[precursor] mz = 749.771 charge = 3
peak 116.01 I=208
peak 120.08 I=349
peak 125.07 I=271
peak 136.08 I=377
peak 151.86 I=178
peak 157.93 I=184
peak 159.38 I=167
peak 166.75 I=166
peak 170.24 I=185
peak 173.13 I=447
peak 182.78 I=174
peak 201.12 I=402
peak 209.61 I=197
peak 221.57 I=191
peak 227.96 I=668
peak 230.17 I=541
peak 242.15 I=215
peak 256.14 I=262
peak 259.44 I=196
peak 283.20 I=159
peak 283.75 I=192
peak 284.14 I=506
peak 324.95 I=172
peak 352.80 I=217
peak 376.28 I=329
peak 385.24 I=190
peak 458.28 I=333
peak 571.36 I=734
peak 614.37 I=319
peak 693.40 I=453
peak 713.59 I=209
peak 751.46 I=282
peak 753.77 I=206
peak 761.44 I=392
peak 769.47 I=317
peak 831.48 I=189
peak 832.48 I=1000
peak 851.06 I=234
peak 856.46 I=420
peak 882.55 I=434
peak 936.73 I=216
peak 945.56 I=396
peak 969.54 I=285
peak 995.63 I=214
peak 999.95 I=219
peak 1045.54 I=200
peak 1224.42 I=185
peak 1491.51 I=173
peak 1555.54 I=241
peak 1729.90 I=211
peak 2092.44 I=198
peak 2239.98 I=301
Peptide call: (+229.16)-DLLPTLLPWLYSETK(+229.16) 99%
Intensity explained: 30% | Protein: Cullin-associated NEDD8-dissociated protein 1 (Cand1, Q9VKY2) | Position in protein: 1059-1073 | Observed mass: 2246.291 Da
Explained peaks:
136.08: imm(Y)
230.17: tag ion
376.28: y1
458.28: b2
571.36: b3
693.40: y4
751.46: b5-H2O
769.47: b5
856.46: y5
882.55: b6
969.54: y6
995.63: b7

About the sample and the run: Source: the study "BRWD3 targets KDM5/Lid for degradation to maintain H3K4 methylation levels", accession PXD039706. Sample source (organism): Drosophila melanogaster. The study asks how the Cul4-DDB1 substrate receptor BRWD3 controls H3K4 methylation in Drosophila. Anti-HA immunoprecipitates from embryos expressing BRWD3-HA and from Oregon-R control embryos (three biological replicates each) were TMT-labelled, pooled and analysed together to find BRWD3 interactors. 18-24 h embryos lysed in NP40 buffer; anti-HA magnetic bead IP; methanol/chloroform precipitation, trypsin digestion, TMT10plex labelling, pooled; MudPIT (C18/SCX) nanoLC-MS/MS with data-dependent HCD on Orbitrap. Conditions of this sample: material: embryos; time: 18-24 h after egg laying; extract: anti-HA immunoprecipitation; mixed conditions: BRWD3-HA IP and Oregon-R control IP, 3 replicates each. Protease used: trypsin. The instrument in this experiment was Orbitrap Fusion; ions were fragmented by HCD.